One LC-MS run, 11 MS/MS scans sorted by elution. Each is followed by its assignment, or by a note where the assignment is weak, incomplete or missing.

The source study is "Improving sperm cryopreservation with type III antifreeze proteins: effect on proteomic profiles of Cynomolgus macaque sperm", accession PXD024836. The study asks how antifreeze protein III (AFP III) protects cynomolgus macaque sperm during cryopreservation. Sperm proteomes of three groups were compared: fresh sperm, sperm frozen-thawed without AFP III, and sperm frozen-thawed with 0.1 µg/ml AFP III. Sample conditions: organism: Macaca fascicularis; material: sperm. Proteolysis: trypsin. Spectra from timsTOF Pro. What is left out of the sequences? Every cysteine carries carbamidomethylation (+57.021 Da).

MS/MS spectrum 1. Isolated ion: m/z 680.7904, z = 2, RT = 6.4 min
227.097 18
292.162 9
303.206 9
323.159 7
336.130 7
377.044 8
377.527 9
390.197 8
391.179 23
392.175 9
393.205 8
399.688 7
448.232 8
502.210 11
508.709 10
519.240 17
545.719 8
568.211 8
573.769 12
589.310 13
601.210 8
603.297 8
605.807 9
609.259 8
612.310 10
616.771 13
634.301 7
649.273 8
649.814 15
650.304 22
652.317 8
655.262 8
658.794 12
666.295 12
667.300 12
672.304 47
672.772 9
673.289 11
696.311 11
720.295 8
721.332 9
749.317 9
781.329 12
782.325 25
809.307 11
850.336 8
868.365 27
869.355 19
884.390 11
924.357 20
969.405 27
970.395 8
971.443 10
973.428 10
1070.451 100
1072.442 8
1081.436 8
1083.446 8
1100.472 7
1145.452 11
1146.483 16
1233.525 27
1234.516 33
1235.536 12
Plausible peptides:
  SQSSSYSQTEEK: likely, 75%
Labelled peaks:
  634.301 y5
  721.332 y6
  884.390 y7
  971.443 y8

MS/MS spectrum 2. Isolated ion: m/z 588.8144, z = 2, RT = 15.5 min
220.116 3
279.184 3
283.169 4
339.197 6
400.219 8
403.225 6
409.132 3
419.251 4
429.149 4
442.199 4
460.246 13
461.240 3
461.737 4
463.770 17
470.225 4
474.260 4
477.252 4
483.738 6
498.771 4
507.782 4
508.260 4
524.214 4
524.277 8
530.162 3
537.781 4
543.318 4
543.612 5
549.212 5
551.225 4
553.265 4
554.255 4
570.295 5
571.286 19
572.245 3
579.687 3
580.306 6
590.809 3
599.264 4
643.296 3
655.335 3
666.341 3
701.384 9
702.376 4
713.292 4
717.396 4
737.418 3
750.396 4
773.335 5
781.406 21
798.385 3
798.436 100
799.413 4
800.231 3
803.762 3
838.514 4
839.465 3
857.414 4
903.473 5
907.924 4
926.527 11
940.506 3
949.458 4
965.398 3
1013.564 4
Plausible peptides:
  YSKPIQGQQK: near certain, 99%
Peptide ends: one end was not made by the enzyme
Labelled peaks:
  339.197 internal PIQ
  403.225 y3
  442.199 internal QGQQ
  460.246 y4
  463.770 y8++
  498.771 y9-NH3++
  524.277 internal PIQGQ
  580.306 p-NH3++
  701.384 y6
  781.406 y7-NH3
  798.436 y7
  926.527 y8
  1013.564 y9

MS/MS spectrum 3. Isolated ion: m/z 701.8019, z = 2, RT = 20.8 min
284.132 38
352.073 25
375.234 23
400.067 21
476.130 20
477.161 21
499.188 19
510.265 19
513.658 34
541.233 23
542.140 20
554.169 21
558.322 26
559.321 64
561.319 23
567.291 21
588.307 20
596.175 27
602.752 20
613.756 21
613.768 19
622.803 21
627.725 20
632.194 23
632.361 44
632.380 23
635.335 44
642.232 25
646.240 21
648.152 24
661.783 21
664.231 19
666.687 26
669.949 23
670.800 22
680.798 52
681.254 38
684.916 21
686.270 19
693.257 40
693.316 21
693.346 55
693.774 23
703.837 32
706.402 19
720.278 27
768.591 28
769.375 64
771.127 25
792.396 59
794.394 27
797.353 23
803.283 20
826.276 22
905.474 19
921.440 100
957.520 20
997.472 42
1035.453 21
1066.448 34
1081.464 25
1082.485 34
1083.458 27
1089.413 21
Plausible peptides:
  GTYCECSLGLSR: likely, 80%
Labelled peaks:
  375.234 y3
  541.233 y9++
  613.768 y10-H2O++
  632.380 y6
  792.396 y7
  921.440 y8
  1081.464 y9

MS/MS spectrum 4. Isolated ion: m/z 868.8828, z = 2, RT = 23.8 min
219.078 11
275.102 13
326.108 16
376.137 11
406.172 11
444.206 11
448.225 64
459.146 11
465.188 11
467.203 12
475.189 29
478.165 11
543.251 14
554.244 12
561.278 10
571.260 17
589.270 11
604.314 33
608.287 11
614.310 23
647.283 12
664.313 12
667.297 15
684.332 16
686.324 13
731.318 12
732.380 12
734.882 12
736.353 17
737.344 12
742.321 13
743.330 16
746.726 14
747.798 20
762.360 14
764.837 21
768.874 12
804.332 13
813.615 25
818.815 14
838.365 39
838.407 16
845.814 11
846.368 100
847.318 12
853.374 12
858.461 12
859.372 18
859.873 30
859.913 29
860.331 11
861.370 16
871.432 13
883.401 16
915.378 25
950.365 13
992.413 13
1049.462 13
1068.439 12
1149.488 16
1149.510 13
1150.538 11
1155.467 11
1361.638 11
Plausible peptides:
  CSQVLCQEQGVCIR: toss-up, 55%
Labelled peaks:
  448.225 y3
  475.189 b4
  571.260 b5-NH3
  604.314 y5
  732.380 y6
  736.353 y12-H2O++
  859.873 p-H2O++
  1149.510 y9
  1361.638 y11

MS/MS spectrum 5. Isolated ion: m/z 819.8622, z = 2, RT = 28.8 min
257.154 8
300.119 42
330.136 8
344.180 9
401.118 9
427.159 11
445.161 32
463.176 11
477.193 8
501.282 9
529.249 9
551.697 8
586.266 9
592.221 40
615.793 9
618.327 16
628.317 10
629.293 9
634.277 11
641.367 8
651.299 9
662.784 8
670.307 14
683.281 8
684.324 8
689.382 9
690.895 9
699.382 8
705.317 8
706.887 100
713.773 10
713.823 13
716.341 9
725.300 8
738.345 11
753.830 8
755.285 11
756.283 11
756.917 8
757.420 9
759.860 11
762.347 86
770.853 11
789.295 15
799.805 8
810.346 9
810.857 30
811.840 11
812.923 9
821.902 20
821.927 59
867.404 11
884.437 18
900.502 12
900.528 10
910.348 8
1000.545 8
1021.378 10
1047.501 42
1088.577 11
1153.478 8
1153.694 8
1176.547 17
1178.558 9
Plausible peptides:
  DPSYEYEHTELQK: near certain, 99%
Peptide ends: one end was not made by the enzyme
Labelled peaks:
  300.119 b3
  344.180 internal TEL
  445.161 b4-H2O
  463.176 b4
  477.193 internal PSYE
  592.221 b5
  670.307 y10++
  705.317 y11-NH3++
  713.823 y11++
  753.830 y12-NH3++
  755.285 b6
  762.347 y12++
  810.857 p-H2O++
  867.404 y7-NH3
  884.437 y7
  1021.378 b8
  1047.501 y8
  1176.547 y9

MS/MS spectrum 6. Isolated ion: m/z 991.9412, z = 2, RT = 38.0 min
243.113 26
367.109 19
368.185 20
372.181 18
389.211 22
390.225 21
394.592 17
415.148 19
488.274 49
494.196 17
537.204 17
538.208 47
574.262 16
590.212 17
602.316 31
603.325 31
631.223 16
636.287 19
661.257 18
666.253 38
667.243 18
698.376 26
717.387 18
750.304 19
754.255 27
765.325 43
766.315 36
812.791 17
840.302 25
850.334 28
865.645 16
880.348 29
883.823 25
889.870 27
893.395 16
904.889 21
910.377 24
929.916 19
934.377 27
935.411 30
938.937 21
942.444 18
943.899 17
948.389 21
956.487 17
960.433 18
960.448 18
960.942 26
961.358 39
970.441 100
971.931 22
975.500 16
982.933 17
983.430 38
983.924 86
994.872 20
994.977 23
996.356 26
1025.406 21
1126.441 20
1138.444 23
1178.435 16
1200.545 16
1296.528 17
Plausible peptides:
  M[Oxidation]SMK[Carbamyl]EVDEQMLNVQNK: long shot, 15%
  [Carbamyl]-MSM[Oxidation]KEVDEQMLNVQNK: long shot, 10%
  [Carbamyl]-M[Oxidation]SMKEVDEQMLNVQNK: long shot, 10%
The site of the modification is ambiguous.
Labelled peaks, assuming the first:
  372.181 y3-NH3
  389.211 y3
  488.274 y4
  537.204 b4
  602.316 y5
  666.253 b5
  698.376 y6-NH3
  765.325 b6
  880.348 b7
  910.377 b15-NH3++
  982.933 p-H2O++
  983.430 p-NH3++
  983.924 p-NH3++ isotope
  1200.545 y10-H2O

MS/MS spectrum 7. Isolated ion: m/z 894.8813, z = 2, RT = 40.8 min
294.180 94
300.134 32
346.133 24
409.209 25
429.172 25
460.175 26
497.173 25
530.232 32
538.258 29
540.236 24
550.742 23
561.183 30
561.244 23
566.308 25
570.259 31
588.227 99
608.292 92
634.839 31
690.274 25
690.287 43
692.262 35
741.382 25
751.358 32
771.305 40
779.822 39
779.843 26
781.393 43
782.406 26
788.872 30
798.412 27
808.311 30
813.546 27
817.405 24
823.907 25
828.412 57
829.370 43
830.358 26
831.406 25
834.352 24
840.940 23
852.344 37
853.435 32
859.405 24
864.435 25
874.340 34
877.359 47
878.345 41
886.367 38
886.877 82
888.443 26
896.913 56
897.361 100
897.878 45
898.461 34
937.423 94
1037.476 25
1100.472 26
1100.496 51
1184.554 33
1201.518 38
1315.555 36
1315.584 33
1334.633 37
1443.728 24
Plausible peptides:
  MVN[Deamidated]QNTYDDVAQDFK: likely, 70%
  MVNQ[Deamidated]NTYDDVAQDFK: long shot, 25%
  MVNQN[Deamidated]TYDDVAQDFK: long shot, 5%
The site of the modification is ambiguous.
Labelled peaks, assuming the first:
  294.180 y2
  409.209 y3
  550.742 y9++
  608.292 y5
  779.843 y13++
  829.370 y14++
  834.352 b7-H2O
  852.344 b7
  886.367 p-NH3++
  937.423 y8
  1100.496 y9
  1201.518 y10
  1315.584 y11

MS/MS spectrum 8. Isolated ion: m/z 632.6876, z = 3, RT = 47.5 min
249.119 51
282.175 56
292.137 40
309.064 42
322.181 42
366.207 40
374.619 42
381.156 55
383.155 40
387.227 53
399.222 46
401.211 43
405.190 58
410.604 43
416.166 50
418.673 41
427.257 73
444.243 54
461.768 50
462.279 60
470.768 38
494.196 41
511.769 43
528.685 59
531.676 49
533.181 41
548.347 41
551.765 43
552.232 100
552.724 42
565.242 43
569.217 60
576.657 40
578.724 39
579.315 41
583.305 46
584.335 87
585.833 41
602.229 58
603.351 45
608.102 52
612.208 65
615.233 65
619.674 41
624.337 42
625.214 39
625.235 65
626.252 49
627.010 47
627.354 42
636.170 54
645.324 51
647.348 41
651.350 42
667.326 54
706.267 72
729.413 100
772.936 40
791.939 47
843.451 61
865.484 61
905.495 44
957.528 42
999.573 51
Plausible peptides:
  PAIAHLIHSLNPVKEEK: toss-up, 50%
Labelled peaks:
  282.175 b3
  405.190 y3
  427.257 b8++
  461.768 b9-H2O++
  470.768 b9++
  576.657 y15+++
  584.335 b11++
  603.351 b6
  624.337 b12-NH3++
  627.010 p-NH3+++
  647.348 y11++
  729.413 y6
  843.451 y7

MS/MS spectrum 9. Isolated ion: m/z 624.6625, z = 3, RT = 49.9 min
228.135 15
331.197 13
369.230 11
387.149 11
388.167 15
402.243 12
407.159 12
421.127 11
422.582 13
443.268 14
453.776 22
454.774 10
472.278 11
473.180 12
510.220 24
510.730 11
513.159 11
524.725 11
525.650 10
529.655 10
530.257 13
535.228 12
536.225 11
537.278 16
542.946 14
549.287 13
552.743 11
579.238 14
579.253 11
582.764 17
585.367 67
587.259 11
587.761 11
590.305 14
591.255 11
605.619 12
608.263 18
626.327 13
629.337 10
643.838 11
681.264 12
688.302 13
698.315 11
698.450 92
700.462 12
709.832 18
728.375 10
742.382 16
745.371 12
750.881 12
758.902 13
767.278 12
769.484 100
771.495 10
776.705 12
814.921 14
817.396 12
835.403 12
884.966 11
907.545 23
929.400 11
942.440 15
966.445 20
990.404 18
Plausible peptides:
  NIQNHDIMHAIISPLR: very likely, 90%
Peptide ends: one end was not made by the enzyme
Labelled peaks:
  228.135 b2
  453.776 y8++
  472.278 y4
  579.253 b10-NH3++
  585.367 y5
  587.761 b10++
  698.450 y6
  758.902 y13++
  769.484 y7
  817.396 b7-H2O
  835.403 b7
  966.445 b8

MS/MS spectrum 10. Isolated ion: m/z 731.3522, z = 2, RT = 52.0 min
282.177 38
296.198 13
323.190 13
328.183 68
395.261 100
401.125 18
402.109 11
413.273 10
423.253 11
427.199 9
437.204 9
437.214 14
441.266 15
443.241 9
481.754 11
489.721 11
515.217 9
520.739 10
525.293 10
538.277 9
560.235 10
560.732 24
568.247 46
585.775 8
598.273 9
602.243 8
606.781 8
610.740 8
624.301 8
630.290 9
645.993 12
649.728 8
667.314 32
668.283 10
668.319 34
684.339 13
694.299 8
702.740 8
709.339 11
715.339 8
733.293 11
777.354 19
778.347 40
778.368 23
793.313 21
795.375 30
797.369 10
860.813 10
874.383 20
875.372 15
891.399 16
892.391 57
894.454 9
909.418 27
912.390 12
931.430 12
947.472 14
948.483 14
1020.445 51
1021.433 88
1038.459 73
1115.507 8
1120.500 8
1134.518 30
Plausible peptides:
  VDIIENQ[Ammonia-loss]VMDFR: toss-up, 40%
  VDIIEN[Ammonia-loss]QVMDFR: long shot, 35%
The site of the modification is ambiguous.
Labelled peaks, assuming the first:
  328.183 b3
  413.273 a4
  423.253 b4-H2O
  437.214 y3
  441.266 b4
  568.247 y4
  624.301 y10++
  667.314 y5
  684.339 b6
  778.347 y6
  778.368 b7-NH3
  795.375 b7
  874.383 y7-H2O
  875.372 y7-NH3
  892.391 y7
  894.454 b8
  1021.433 y8
  1134.518 y9

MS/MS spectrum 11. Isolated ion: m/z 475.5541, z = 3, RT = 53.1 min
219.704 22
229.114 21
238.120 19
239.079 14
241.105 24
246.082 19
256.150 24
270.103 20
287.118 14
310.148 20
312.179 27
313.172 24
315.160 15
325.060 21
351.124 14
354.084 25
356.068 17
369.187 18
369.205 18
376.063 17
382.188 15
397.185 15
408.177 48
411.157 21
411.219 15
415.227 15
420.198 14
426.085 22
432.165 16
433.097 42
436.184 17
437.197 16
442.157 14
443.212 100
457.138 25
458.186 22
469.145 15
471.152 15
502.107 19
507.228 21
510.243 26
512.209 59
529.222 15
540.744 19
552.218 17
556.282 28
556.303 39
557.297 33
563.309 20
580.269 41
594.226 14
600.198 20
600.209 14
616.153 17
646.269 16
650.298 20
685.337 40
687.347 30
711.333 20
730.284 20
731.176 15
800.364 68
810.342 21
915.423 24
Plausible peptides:
  WLN[Ammonia-loss]DLDELMHR: likely, 65%
Labelled peaks:
  312.179 y2
  369.187 a3
  382.188 internal LMH
  397.185 b3
  443.212 y3
  512.209 b4
  556.303 y4
  685.337 y5
  800.364 y6